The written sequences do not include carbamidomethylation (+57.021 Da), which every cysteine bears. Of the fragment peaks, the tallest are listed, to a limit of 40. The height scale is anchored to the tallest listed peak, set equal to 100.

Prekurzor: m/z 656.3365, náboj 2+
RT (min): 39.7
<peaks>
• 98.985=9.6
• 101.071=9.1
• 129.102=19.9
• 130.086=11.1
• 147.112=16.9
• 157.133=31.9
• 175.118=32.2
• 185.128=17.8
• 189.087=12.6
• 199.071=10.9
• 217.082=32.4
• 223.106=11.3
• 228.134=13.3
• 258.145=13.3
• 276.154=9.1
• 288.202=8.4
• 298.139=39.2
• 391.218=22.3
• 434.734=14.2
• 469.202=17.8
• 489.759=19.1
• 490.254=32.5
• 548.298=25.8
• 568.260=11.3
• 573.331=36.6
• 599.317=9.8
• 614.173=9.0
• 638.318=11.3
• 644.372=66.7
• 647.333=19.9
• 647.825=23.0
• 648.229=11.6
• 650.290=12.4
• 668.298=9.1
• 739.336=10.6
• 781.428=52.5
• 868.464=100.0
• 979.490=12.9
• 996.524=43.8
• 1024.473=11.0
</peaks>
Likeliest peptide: DTVQSHAGEVIR
Certainty: confident, 99%
Molecular formula: C54H90N18O20
Precursor mass error: +0.4 ppm
Matched intensity: 76%
Backbone bonds with an ion: 8 of 11
Species: Bacillus atrophaeus
Observed mass: 1310.658 Da
Labelled peaks: 101.071 [imm Q], 175.118 [y1+], 189.087 [a2+], 199.071 [b2-H2O+], 217.082 [b2+], 228.134 [int VQ], 288.202 [y2+], 298.139 [b3-H2O+], 391.218 [y7++], 434.734 [y8++], 489.759 [y9-H2O++], 490.254 [y9-NH3++], 548.298 [y10++], 573.331 [y5+], 644.372 [y6+], 647.333 [prec-H2O++], 647.825 [prec-NH3++], 650.290 [b6-H2O+], 668.298 [b6+], 739.336 [b7+], 781.428 [y7+], 868.464 [y8+], 979.490 [y9-NH3+], 996.524 [y9+], 1024.473 [b10+]

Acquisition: The sample originates from Bacillus atrophaeus ATCC 9372. Conditions of this sample: strain: ATCC 9372; material: spores; extract: SDS-PAGE single band, trypsin digest. Protein digestion was performed with trypsin. Instrument | Q Exactive HF.